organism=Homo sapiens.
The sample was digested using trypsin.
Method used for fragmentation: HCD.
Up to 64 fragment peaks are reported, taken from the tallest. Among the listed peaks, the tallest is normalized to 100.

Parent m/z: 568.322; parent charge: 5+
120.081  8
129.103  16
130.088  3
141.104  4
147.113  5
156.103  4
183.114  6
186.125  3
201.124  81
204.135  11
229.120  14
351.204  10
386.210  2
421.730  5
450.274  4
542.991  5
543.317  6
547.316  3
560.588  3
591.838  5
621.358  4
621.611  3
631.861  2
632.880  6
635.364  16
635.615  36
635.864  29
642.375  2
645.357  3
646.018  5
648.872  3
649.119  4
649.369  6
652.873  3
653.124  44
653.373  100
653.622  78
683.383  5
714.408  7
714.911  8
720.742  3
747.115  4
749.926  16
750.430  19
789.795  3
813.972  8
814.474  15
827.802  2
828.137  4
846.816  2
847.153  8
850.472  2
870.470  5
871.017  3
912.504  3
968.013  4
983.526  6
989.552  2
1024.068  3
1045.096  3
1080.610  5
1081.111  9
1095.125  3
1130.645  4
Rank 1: DLAGNEQRTLIKAYGIRFDIIVFGK (prob. 99%)
Modifications: none
Matched intensity: 36%
Cleavages seen: 13 of 24
Source protein: P2X purinoceptor 4 (P2RX4, Q99571)
Organism: Homo sapiens
Neutral mass: 2836.574 Da
Stretches of unproven order: D1-L2, E6-I11, G15-F18, D19-I21
Marked peaks: 120.081 imm. F | 129.103 y1-H2O | 130.088 y1-NH3 | 147.113 y1 | 186.125 y2-H2O | 201.124 a2 | 204.135 y2 | 229.120 b2 | 351.204 y3 | 450.274 y4 | 542.991 y14+++ | 632.880 y11++ | 714.408 y12++ | 714.911 y12++ iso1 | 749.926 y13++ | 750.430 y13++ iso1 | 789.795 y20+++ | 813.972 y14++ | 814.474 y14++ iso1 | 827.802 y21+++ | 828.137 y21+++ iso1 | 846.816 y22+++ | 1024.068 b18++